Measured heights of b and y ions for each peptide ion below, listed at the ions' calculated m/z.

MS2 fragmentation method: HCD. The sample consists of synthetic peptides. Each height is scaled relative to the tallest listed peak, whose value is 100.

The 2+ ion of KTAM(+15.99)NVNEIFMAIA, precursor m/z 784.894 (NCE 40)
203.139   23 "y_2",
230.150   2 "b_2",
301.187   3 "b_3",
388.192   11 "b_7++",
448.222   5 "b_4",
452.713   51 "b_8++",
509.255   8 "b_9++",
562.265   6 "b_5",
661.334   20 "b_6",
775.377   17 "b_7",
904.419   100 "b_8",
1017.503   59 "b_9",
1164.572   24 "b_10"

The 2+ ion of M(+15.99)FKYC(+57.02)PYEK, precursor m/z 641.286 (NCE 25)
147.113   42 "y_1",
276.155   26 "y_2",
295.111   33 "b_2",
373.654   3 "b_5++",
422.180   6 "b_6++",
423.206   12 "b_3",
430.186   11 "y_6++",
439.219   5 "y_3",
494.234   30 "y_7++",
503.712   7 "b_7++",
536.271   49 "y_4",
567.768   11 "y_8++",
568.233   10 "b_8++",
586.269   17 "b_4",
696.302   30 "y_5",
746.300   33 "b_5",
859.365   100 "y_6",
987.460   57 "y_7",
1006.416   22 "b_7",
1134.529   13 "y_8",
1135.459   25 "b_8"

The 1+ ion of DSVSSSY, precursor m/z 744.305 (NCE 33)
182.081   35 "y_1",
203.066   43 "b_2",
269.113   100 "y_2",
302.135   37 "b_3",
356.145   10 "y_3",
389.167   44 "b_4",
443.177   10 "y_4"

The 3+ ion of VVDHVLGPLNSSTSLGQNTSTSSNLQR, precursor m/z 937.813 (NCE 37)
175.119   60 "y_1",
199.144   4 "b_2",
226.119   9 "b_4++",
303.178   26 "y_2",
409.232   14 "b_8++",
416.262   17 "y_3",
451.230   99 "b_4",
465.774   5 "b_9++",
497.252   3 "y_9++",
522.795   13 "b_10++",
530.305   19 "y_4",
550.298   100 "b_5",
566.311   20 "b_11++",
617.337   36 "y_5",
663.382   73 "b_6",
704.369   59 "y_6",
720.404   77 "b_7",
805.416   58 "y_7",
817.457   7 "b_8",
892.448   95 "y_8",
930.541   36 "b_9",
993.496   57 "y_9",
1044.584   18 "b_10",
1107.539   62 "y_10",
1131.616   10 "b_11",
1235.597   20 "y_11",
1292.619   82 "y_12",
1405.703   15 "y_13",
1406.727   15 "b_14",
1492.735   12 "y_14",
1519.812   5 "b_15"

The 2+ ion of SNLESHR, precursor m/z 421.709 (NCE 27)
175.119   19 "y_1",
202.082   98 "b_2",
312.178   12 "y_2",
315.166   15 "b_3",
321.172   26 "y_5++",
378.193   20 "y_6++",
399.210   83 "y_3",
444.209   2 "b_4",
528.253   100 "y_4",
641.337   93 "y_5",
755.379   3 "y_6"

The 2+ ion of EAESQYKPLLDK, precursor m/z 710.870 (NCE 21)
147.113   45 "y_1",
201.087   16 "b_2",
262.140   61 "y_2",
330.130   24 "b_3",
375.224   18 "y_3",
417.162   6 "b_4",
545.220   27 "b_5",
546.308   99 "y_9++",
585.361   100 "y_5",
610.830   73 "y_10++",
637.817   8 "b_11++",
646.348   59 "y_11++",
708.284   45 "b_6",
713.456   46 "y_6",
836.378   25 "b_7",
876.519   65 "y_7",
1004.578   16 "y_8",
1046.515   12 "b_9",
1091.609   41 "y_9",
1159.599   25 "b_10",
1220.652   11 "y_10",
1274.626   43 "b_11"

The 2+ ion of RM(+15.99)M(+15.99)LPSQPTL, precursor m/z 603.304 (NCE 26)
233.150   6 "y_2",
330.202   67 "y_3",
331.162   3 "b_5++",
374.678   1 "b_6++",
438.707   4 "b_7++",
451.179   1 "b_3",
458.261   2 "y_4",
487.233   3 "b_8++",
537.757   7 "b_9++",
564.263   24 "b_4",
642.346   7 "y_6",
661.316   1 "b_5",
748.348   7 "b_6",
876.407   100 "b_7",
1074.507   1 "b_9"

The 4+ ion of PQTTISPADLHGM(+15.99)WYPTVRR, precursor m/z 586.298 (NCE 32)
175.119   24 "y_1",
226.119   100 "b_2",
314.698   12 "y_5++",
327.166   30 "b_3",
396.230   2 "y_6++",
428.214   15 "b_4",
430.288   2 "y_3",
440.221   30 "y_10+++",
477.915   38 "y_11+++",
489.269   6 "y_7++",
516.258   2 "y_12+++",
541.298   13 "b_5",
562.787   3 "y_8++",
572.288   75 "y_14+++",
591.298   62 "y_9++",
601.298   47 "y_15+++",
628.330   24 "b_6",
628.389   12 "y_5",
638.993   2 "y_16+++",
659.827   38 "y_10++",
683.327   2 "b_13++",
706.358   3 "y_18+++",
716.369   38 "y_11++",
773.883   26 "y_12++",
809.401   22 "y_13++",
857.928   91 "y_14++",
901.444   82 "y_15++",
911.447   12 "b_9",
957.986   29 "y_16++",
977.532   5 "y_7",
1008.510   11 "y_17++"

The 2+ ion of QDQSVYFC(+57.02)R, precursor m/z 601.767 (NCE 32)
175.119   12 "y_1",
244.093   18 "b_2",
323.144   2 "y_4++",
335.150   14 "y_2",
372.151   6 "b_3",
459.183   2 "b_4",
482.218   36 "y_3",
645.281   100 "y_4",
744.350   28 "y_5",
831.382   46 "y_6",
959.440   24 "y_7",
1074.467   10 "y_8"